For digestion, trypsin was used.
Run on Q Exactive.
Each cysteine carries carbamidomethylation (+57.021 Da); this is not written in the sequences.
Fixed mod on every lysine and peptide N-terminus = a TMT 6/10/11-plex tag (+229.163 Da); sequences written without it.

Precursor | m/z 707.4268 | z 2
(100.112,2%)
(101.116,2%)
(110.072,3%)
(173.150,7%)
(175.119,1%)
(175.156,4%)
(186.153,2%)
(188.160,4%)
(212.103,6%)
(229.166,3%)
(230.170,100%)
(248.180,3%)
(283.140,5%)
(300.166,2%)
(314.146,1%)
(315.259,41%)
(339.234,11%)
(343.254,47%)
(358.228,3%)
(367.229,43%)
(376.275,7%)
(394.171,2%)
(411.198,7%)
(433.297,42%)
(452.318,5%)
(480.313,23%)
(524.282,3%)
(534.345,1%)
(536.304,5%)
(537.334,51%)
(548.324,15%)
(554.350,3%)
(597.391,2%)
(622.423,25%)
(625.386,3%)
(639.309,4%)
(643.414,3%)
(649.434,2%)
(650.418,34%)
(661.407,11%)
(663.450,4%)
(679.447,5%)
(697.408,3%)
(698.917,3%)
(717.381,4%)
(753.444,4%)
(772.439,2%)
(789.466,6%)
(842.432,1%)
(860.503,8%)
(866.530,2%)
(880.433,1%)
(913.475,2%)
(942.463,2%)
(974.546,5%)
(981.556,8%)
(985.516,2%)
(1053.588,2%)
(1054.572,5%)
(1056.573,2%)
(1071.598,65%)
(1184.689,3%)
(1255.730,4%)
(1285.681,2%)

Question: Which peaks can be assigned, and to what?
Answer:
int. PN 212.103
tag ion 230.170
int. PNA 283.140
int. NAQ 314.146
a1 315.259
b1 343.254
y1 376.275
int. PNAQ 411.198
y2 433.297
int. PNAQI 524.282
y8++ 536.304
y3 548.324
b3 554.350
a4 597.391
b4 625.386
int. PNAQID 639.309
y4 661.407
precursor-NH3++ 698.917
b5 753.444
y5-NH3 772.439
y5 789.466
y6 860.503
b6 866.530
y7 974.546
b7 981.556
y8-H2O 1053.588
y8-NH3 1054.572
y8 1071.598

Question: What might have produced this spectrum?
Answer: IPNAQIDGK
ID confidence: very high, 99%
Close rivals: none found

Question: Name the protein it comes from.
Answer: O-acetyltransferase OatA (oatA, Q99R71), residues 466 to 474.

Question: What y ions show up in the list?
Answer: y1, y2, y3, y4, y5, y6, y7 and y8.

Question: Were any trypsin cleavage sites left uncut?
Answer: There are none.

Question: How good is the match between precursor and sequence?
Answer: The theoretical value, m/z 707.4269, yields a relative error of -0.2 ppm.